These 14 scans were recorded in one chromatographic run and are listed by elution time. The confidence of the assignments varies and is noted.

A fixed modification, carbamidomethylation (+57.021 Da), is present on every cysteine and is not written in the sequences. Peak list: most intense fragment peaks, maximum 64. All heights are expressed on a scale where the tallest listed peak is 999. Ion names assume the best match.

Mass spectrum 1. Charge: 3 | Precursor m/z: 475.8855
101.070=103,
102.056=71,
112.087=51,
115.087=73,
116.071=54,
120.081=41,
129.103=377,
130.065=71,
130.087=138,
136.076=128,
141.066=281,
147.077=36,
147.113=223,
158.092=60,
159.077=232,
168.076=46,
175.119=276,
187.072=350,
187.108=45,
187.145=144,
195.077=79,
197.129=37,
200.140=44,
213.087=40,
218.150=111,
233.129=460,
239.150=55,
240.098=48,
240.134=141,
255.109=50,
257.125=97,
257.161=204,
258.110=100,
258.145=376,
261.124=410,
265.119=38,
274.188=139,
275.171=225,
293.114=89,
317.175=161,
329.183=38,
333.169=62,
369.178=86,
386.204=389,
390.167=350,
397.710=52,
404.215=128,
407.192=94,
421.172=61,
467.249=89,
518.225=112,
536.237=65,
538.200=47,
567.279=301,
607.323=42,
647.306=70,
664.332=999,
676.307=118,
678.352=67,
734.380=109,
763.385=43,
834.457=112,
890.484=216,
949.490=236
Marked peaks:
| m/z | ion |
|---|---|
| 175.119 | y1 +R |
| 390.167 | b3 +EM(ox)I |
| 158.092 | y1-NH3 |
| 213.087 | b2-CH4SO |
| 102.056 | a1 |
| 112.087 | imm R-NH3 |
Top hit: EM(ox)ILCEDSEKR
Chance of being right: 40%
Also possible: NRADTDYWQEK [10%]

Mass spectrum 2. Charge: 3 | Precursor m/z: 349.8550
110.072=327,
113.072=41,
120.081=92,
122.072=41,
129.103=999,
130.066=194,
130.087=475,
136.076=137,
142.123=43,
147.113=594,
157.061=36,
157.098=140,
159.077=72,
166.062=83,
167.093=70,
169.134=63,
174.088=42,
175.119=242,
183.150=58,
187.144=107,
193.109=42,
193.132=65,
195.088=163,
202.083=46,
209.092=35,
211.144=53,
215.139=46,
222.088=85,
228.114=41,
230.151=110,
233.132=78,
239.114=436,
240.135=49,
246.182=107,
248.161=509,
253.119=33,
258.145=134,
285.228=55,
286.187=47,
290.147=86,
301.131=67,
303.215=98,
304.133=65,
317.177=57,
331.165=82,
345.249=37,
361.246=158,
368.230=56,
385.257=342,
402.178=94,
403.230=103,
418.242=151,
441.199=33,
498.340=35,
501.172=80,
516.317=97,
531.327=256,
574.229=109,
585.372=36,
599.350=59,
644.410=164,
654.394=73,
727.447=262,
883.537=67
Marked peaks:
| m/z | ion |
|---|---|
| 147.113 | y1 +K |
| 248.161 | y2 +T |
| 361.246 | y3 +I |
| 239.114 | b2 +TH |
| 402.178 | b3 +Y |
| 574.229 | b5 +DG |
| 129.103 | y1-H2O |
| 130.087 | y1-NH3 |
| 230.151 | y2-H2O |
| 110.072 | imm H |
| 136.076 | imm Y |
Top hit: THYDGIITK
Chance of being right: 99%
Monoisotopic mass: 1046.5397 Da
Likely also present: TGVM(ox)LIDRK (3+), giving b2 159.077, b3 258.145, y2 303.215, y3 418.242, y4 531.327, y5 644.410

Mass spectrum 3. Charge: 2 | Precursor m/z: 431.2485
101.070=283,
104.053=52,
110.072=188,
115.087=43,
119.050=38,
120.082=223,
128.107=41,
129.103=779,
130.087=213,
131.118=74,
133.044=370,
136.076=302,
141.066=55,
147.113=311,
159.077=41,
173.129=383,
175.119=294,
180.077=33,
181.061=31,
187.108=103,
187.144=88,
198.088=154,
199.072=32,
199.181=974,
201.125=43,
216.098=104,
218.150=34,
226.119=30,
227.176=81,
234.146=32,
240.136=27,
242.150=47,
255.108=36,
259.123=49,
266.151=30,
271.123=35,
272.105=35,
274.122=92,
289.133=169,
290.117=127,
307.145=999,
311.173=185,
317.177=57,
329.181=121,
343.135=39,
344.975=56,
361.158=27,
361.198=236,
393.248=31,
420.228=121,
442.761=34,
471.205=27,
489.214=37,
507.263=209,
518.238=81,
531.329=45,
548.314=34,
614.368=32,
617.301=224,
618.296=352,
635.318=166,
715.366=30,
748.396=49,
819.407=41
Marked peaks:
| m/z | ion |
|---|---|
| 147.113 | y1 +K |
| 307.145 | y2 +C |
| 420.228 | y3 +I |
| 507.263 | y4 +S |
| 635.318 | y5 +Q |
| 748.396 | y6 +I |
| 227.176 | b2 +LI |
| 129.103 | y1-H2O |
| 130.087 | y1-NH3 |
| 289.133 | y2-H2O |
| 290.117 | y2-NH3 |
| 618.296 | y5-NH3 |
| 199.181 | a2 |
| 173.129 | int. SI-CO |
| 198.088 | int. QS-H2O |
| 201.125 | int. SI |
| 216.098 | int. QS |
| 242.150 | int. IQ |
| 274.122 | int. IC |
| 311.173 | int. IQS-H2O |
| 329.181 | int. IQS |
| 489.214 | int. QSIC |
| 101.070 | imm Q |
| 133.044 | imm C(cam) |
Top hit: LIQSICK
Chance of being right: 99%
Monoisotopic mass: 860.4790 Da

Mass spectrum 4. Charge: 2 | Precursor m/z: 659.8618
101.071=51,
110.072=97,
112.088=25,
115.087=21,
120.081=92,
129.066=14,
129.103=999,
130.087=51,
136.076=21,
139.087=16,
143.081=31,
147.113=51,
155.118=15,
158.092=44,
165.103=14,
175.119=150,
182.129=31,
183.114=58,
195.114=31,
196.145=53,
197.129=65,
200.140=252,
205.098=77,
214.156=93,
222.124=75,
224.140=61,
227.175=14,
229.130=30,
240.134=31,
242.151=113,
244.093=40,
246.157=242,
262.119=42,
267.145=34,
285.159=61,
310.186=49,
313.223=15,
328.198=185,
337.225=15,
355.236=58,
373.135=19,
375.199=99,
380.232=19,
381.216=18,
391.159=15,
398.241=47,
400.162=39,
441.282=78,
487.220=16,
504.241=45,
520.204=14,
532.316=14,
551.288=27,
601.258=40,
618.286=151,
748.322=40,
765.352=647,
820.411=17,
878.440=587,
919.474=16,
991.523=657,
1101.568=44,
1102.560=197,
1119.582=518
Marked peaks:
| m/z | ion |
|---|---|
| 175.119 | y1 +R |
| 246.157 | y2 +A |
| 375.199 | y3 +E |
| 504.241 | y4 +E |
| 618.286 | y5 +N |
| 765.352 | y6 +F |
| 878.440 | y7 +I |
| 991.523 | y8 +L |
| 1119.582 | y9 +Q |
| 200.140 | b2 +AK |
| 328.198 | b3 +Q |
| 441.282 | b4 +L |
| 158.092 | y1-NH3 |
| 229.130 | y2-NH3 |
| 487.220 | y4-NH3 |
| 601.258 | y5-NH3 |
| 748.322 | y6-NH3 |
| 1101.568 | y9-H2O |
| 1102.560 | y9-NH3 |
| 551.288 | y9-H2O²⁺ |
| 182.129 | b2-H2O |
| 183.114 | b2-NH3 |
| 310.186 | b3-H2O |
| 214.156 | int. QL-CO |
| 227.175 | int. LI |
| 242.151 | int. QL |
| 244.093 | int. NE |
| 262.119 | int. FN |
| 355.236 | int. QLI |
| 373.135 | int. NEE |
| 391.159 | int. FNE |
| 520.204 | int. FNEE |
| 101.071 | imm Q |
| 112.088 | imm R-NH3 |
| 120.081 | imm F |
Top hit: AKQLIFNEEAR
Chance of being right: 50%
Also possible: AKQLLFNEEAR [50%]

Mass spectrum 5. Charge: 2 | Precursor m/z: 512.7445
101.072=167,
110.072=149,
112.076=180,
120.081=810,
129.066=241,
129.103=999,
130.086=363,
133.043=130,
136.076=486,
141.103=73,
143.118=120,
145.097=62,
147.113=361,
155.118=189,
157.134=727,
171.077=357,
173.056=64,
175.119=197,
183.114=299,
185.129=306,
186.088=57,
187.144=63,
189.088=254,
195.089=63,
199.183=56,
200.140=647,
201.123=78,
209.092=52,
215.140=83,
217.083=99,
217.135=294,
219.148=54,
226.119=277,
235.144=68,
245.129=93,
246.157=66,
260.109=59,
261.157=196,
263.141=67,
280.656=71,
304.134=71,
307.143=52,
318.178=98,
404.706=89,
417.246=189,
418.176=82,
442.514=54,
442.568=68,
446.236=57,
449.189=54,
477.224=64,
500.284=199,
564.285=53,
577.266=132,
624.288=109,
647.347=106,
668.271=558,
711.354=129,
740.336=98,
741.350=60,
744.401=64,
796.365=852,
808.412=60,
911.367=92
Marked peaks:
| m/z | ion |
|---|---|
| 147.113 | y1 +K |
| 261.157 | y2 +N |
| 417.246 | y4 +GV |
| 564.285 | y5 +M(ox) |
| 711.354 | y6 +F |
| 808.412 | y7 +P |
| 404.706 | y7²⁺ |
| 217.083 | b2 +TD |
| 129.103 | y1-H2O |
| 130.086 | y1-NH3 |
| 500.284 | y5-CH4SO |
| 744.401 | y7-CH4SO |
| 189.088 | a2 |
| 304.134 | int. M(ox)GV |
| 418.176 | int. M(ox)GVN |
| 449.189 | int. PFM(ox)G |
| 120.081 | imm F |
Top hit: TDPFM(ox)GVNK
Chance of being right: 99%
Monoisotopic mass: 1023.4695 Da

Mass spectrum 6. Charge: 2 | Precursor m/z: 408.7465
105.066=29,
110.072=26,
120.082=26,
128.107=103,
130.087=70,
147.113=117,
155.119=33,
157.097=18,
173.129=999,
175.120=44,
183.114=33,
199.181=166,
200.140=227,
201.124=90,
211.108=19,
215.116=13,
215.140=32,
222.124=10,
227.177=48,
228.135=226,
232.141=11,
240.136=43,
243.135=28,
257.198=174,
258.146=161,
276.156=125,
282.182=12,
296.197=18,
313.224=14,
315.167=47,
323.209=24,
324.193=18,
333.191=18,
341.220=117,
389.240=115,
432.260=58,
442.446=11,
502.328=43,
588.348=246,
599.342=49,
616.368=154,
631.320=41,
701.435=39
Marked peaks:
| m/z | ion |
|---|---|
| 147.113 | y1 +K |
| 276.156 | y2 +E |
| 389.240 | y3 +L |
| 502.328 | y4 +L |
| 616.368 | y5 +N |
| 201.124 | b2 +SI |
| 315.167 | b3 +N |
| 130.087 | y1-NH3 |
| 258.146 | y2-H2O |
| 599.342 | y5-NH3 |
| 183.114 | b2-H2O |
| 173.129 | a2 |
| 200.140 | int. IN-CO |
| 215.140 | int. LE-CO |
| 228.135 | int. IN |
| 243.135 | int. LE |
| 341.220 | int. INL |
Top hit: SINLLEK
Chance of being right: 98%
Monoisotopic mass: 815.4753 Da
Likely also present: LLGVVTGR (2+), giving y1 175.120, b2 227.177, y2 232.141, y3 333.191, y4 432.260, y6 588.348, y7 701.435

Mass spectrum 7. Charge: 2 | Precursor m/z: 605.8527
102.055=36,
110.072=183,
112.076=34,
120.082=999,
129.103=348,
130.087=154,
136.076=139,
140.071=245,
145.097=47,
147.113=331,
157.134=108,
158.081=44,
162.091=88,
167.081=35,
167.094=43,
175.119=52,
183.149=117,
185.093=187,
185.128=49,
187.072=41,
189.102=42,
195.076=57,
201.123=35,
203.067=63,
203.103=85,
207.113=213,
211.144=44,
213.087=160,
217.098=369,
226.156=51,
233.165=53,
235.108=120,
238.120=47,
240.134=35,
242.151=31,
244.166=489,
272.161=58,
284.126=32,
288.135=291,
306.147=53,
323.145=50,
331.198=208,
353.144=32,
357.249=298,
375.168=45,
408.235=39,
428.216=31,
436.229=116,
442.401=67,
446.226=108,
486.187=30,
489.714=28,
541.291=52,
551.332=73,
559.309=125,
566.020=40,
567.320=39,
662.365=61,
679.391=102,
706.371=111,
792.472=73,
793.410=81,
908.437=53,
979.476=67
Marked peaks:
| m/z | ion |
|---|---|
| 147.113 | y1 +K |
| 357.249 | y3 +PI |
| 551.332 | y5 +GH |
| 679.391 | y6 +Q |
| 792.472 | y7 +L |
| 235.108 | b2 +FS |
| 306.147 | b3 +A |
| 129.103 | y1-H2O |
| 130.087 | y1-NH3 |
| 662.365 | y6-NH3 |
| 217.098 | b2-H2O |
| 288.135 | b3-H2O |
| 207.113 | a2 |
| 157.134 | int. AL-CO |
| 183.149 | int. PI-CO |
| 185.128 | int. AL |
| 211.144 | int. PI |
| 242.151 | int. LQ |
| 272.161 | int. SAL |
| 323.145 | int. QGH |
| 436.229 | int. LQGH |
| 110.072 | imm H |
| 120.082 | imm F |
Top hit: FSALLQGHPIK
Chance of being right: 95%
Monoisotopic mass: 1209.6870 Da
Likely also present: ETADSFIDSPK (2+), giving y2 244.166, y3 331.198, y4 446.226, y5 559.309, y7 793.410, y8 908.437, y9 979.476

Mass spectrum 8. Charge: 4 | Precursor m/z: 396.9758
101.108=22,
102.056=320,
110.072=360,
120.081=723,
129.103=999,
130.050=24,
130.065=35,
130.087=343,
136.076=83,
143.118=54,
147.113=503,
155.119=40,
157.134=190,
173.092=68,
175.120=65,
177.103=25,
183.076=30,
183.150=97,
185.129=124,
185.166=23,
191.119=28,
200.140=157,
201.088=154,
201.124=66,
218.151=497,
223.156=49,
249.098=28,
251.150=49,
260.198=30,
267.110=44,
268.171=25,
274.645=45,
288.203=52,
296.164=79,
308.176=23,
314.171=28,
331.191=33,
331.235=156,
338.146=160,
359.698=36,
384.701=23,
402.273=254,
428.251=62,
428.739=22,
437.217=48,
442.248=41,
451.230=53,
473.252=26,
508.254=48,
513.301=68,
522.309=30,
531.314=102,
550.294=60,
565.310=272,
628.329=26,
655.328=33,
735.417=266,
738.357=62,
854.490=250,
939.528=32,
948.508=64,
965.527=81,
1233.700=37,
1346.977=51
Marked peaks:
| m/z | ion |
|---|---|
| 147.113 | y1 +K |
| 218.151 | y2 +A |
| 331.235 | y3 +L |
| 402.273 | y4 +A |
| 531.314 | y5 +E |
| 428.251 | b4 |
| 565.310 | b5 +H |
| 735.417 | b7 +LG |
| 129.103 | y1-H2O |
| 130.087 | y1-NH3 |
| 200.140 | y2-H2O |
| 201.124 | y2-NH3 |
| 513.301 | y5-H2O |
| 274.645 | b5-NH3²⁺ |
| 331.191 | b6-NH3²⁺ |
| 359.698 | b7-NH3²⁺ |
| 965.527 | b9-H2O |
| 101.108 | a1 |
| 157.134 | int. AL-CO |
| 173.092 | int. TA |
| 183.076 | int. AE-H2O |
| 185.129 | int. AL |
| 201.088 | int. AE |
| 223.156 | int. HL-CO |
| 249.098 | int. EH-H2O |
| 251.150 | int. HL |
| 267.110 | int. EH |
| 296.164 | int. EAL-H2O |
| 314.171 | int. EAL |
| 338.146 | int. AEH |
| 437.217 | int. VAEH |
| 451.230 | int. AEHL |
| 102.056 | imm E |
| 110.072 | imm H |
| 120.081 | imm F |
Top hit: KVAEHLGFTAEALAK
Chance of being right: 99%
Monoisotopic mass: 1583.8671 Da

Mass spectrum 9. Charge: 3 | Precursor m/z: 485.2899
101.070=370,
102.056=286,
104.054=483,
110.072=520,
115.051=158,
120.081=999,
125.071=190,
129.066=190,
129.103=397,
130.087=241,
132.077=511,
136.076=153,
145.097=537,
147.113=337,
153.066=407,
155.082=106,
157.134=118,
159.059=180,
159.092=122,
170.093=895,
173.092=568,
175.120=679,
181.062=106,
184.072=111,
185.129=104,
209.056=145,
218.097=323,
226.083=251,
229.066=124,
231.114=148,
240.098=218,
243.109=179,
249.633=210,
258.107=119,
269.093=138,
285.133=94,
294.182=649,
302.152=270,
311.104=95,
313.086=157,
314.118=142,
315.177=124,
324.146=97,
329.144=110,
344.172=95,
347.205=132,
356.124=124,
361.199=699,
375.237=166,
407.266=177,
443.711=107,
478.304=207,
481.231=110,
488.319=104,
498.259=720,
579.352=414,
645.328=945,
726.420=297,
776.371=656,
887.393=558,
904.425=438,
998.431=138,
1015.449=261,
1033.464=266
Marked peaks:
| m/z | ion |
|---|---|
| 175.120 | y1 +R |
| 375.237 | y3 +IS |
| 488.319 | y4 +I |
| 185.129 | b2 +IA |
| 157.134 | a2 |
| 101.070 | imm Q |
Top hit: IAIQGAIGNQIISR
Chance of being right: 90%
Monoisotopic mass: 1452.8413 Da
Likely also present: NQFTAIFK (2+), giving y1 147.113, b2 243.109, y2 294.182, y3 407.266, y4 478.304, y5 579.352, y6 726.420

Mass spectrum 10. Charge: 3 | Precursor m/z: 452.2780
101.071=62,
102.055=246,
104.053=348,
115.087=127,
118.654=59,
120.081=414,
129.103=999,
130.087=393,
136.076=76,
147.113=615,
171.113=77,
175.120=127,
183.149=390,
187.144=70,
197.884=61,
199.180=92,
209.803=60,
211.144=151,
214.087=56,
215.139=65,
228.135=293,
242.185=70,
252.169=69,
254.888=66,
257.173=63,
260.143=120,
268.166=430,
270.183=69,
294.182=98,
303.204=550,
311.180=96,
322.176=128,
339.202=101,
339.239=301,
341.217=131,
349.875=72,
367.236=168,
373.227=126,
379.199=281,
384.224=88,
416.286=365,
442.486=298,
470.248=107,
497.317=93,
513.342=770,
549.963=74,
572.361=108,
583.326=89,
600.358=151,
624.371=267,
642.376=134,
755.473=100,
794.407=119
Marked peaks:
| m/z | ion |
|---|---|
| 147.113 | y1 +K |
| 303.204 | y3 +GV |
| 416.286 | y4 +L |
| 513.342 | y5 +P |
| 257.173 | y5²⁺ |
| 642.376 | y6 +E |
| 755.473 | y7 +I |
| 260.143 | b2 +MK |
| 373.227 | b3 +I |
| 600.358 | b5 +NL |
| 129.103 | y1-H2O |
| 130.087 | y1-NH3 |
| 624.371 | y6-H2O |
| 470.248 | b4-NH3 |
| 583.326 | b5-NH3 |
| 572.361 | a5 |
| 171.113 | int. LG |
| 183.149 | int. PL-CO |
| 211.144 | int. PL |
| 228.135 | int. IN |
| 242.185 | int. KI |
| 268.166 | int. PLG |
| 270.183 | int. LGV |
| 341.217 | int. INL |
| 367.236 | int. PLGV |
| 102.055 | imm E |
| 104.053 | imm M |
Top hit: MKINLIEPLGVK
Chance of being right: 99%
Monoisotopic mass: 1353.8054 Da

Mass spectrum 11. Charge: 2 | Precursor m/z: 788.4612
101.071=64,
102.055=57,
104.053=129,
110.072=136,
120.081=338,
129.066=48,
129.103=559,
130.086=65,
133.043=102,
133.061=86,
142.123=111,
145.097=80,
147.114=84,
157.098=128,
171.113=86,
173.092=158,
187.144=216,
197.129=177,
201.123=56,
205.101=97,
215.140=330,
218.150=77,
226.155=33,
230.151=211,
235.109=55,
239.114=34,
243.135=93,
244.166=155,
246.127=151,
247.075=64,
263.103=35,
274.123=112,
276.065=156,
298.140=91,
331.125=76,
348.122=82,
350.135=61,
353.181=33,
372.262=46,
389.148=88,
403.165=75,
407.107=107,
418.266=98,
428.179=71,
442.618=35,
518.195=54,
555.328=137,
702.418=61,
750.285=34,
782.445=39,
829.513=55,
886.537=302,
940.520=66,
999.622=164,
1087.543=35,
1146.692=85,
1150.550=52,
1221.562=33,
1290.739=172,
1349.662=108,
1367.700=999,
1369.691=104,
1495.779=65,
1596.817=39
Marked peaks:
| m/z | ion |
|---|---|
| 147.114 | y1 +K |
| 244.166 | y2 +P |
| 372.262 | y3 +K |
| 829.513 | y8 |
| 886.537 | y9 +G |
| 999.622 | y10 +L |
| 1146.692 | y11 +F |
| 1290.739 | y13 +GS |
| 702.418 | y14²⁺ +I |
| 173.092 | b2 +TA |
| 129.103 | y1-H2O |
| 130.086 | y1-NH3 |
| 226.155 | y2-H2O |
| 145.097 | a2 |
| 120.081 | imm F |
Top hit: TAIGSFLGGLSTVKPK
Chance of being right: 99%
Monoisotopic mass: 1574.9032 Da
Likely also present: ITMDCLELGASDFVTKPSGADSANLHTVAK (4+), giving b2 215.140, y2 218.150, y4 418.266, y5 555.328, y9 940.520, y14 1367.700

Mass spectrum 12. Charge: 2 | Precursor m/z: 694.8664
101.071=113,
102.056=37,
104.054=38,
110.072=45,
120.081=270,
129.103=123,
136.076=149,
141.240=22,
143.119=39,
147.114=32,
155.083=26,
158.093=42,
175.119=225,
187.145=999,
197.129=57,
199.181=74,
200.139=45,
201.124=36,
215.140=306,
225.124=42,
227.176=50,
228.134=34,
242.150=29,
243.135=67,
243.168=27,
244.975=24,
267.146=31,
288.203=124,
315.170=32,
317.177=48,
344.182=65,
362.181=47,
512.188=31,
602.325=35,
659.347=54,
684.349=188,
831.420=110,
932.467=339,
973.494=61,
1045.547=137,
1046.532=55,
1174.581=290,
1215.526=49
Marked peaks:
| m/z | ion |
|---|---|
| 175.119 | y1 +R |
| 684.349 | y6 |
| 831.420 | y7 +F |
| 932.467 | y8 +T |
| 1045.547 | y9 +L |
| 1174.581 | y10 +E |
| 215.140 | b2 +TI |
| 344.182 | b3 +E |
| 158.093 | y1-NH3 |
| 362.181 | y3-NH3 |
| 197.129 | b2-H2O |
| 187.145 | a2 |
| 225.124 | int. IE-H2O |
| 243.135 | int. IE |
| 102.056 | imm E |
| 120.081 | imm F |
Top hit: TIELTFGTFGFR
Chance of being right: 99%
Monoisotopic mass: 1387.7136 Da

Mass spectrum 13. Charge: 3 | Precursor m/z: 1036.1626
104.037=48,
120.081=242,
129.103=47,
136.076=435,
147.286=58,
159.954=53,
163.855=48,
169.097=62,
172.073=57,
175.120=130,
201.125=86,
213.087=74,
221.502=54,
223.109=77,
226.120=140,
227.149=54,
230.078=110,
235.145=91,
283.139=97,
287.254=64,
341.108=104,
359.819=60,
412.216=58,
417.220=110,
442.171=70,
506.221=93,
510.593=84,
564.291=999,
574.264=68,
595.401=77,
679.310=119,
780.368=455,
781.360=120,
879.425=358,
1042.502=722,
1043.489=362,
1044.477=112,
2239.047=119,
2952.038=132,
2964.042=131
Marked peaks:
| m/z | ion |
|---|---|
| 175.120 | y1 +R |
| 417.220 | y4 +GNA |
| 564.291 | y5 +F |
| 679.310 | y6 +D |
| 780.368 | y7 +T |
| 879.425 | y8 +V |
| 1042.502 | y9 +Y |
| 172.073 | b2 +GN |
| 341.108 | b4-NH3 |
| 201.125 | int. VT |
| 226.120 | int. PQ |
| 230.078 | int. DN |
| 283.139 | int. GPQ |
| 120.081 | imm F |
| 136.076 | imm Y |
Top hit: GNGEFIGPQFLAVDNYDNIYVTDFGNAR
Chance of being right: 90%
Monoisotopic mass: 3105.4468 Da

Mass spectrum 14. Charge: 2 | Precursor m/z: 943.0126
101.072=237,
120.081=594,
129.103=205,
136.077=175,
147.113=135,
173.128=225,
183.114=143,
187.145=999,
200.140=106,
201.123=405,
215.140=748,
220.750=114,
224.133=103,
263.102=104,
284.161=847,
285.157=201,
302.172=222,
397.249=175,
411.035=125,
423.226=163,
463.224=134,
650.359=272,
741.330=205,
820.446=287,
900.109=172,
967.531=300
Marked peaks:
| m/z | ion |
|---|---|
| 147.113 | y1 +K |
| 423.226 | y3 +FE |
| 650.359 | y5 +NL |
| 967.531 | y8 +FGL |
| 215.140 | b2 +TL |
| 302.172 | b3 +S |
| 129.103 | y1-H2O |
| 284.161 | b3-H2O |
| 397.249 | b4-H2O |
| 187.145 | a2 |
| 173.128 | int. LS-CO |
| 183.114 | int. LS-H2O |
| 201.123 | int. LS |
| 263.102 | int. FD |
| 285.157 | int. GLN |
| 463.224 | int. SIFD |
| 101.072 | imm Q |
| 120.081 | imm F |
Top hit: TLSIFDQIFGLNLFEK
Chance of being right: 90%
Monoisotopic mass: 1884.0033 Da

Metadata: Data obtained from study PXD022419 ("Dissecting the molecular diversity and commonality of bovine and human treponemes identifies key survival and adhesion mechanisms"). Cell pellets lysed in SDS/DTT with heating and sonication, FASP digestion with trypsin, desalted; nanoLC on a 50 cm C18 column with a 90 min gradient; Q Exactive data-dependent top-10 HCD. Conditions of this sample: material: cell pellet. For digestion, trypsin was used. The data come from Q Exactive.